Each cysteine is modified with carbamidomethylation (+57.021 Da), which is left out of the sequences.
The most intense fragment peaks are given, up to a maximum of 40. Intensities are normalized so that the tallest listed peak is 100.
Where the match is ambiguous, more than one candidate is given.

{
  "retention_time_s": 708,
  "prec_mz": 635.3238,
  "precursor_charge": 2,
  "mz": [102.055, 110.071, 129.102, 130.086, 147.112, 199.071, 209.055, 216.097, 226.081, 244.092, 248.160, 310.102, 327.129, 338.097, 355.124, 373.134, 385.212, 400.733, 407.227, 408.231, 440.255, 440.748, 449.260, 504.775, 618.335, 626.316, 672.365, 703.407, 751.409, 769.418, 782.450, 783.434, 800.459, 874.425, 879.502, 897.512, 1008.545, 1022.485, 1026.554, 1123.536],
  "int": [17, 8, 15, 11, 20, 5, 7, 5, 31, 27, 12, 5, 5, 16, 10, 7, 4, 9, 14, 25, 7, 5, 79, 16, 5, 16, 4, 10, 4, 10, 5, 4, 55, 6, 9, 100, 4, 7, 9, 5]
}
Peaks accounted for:
y1 147.112
y2 248.160
y6 703.407
y7 800.459
y7^2 400.733
y8 897.512
y8^2 449.260
y9 1026.554
b2 244.092
b3 373.134
b9 1022.485
b10 1123.536
y1-18 129.102
y1-17 130.086
y7-18 782.450
y7-17 783.434
y8-18 879.502
y8-18^2 440.255
y8-17^2 440.748
y9-18 1008.545
y9-18^2 504.775
b2-18 226.081
b3-18 355.124
a1 102.055
a2 216.097
precursor-18^2 626.316
internal PPGR 408.231
Candidate sequences: {"ENEPPGRELTK": "near certain, 99%"}
Modifications: none
Error: -2.4 ppm
Backbone bonds with an ion: 6 of 10
Source protein: Sororin (CDCA5, Q96FF9)
Organism: Homo sapiens
Measured neutral mass: 1268.633 Da
Residues whose order the peaks leave open: E1-N2, G6-L9

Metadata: Source organism: Homo sapiens. Sample details: strain: HEK293; material: cells; extract: total proteome; method: SILAC labelling; fraction: 07. Protein digestion was performed with trypsin. The method of fragmentation was HCD.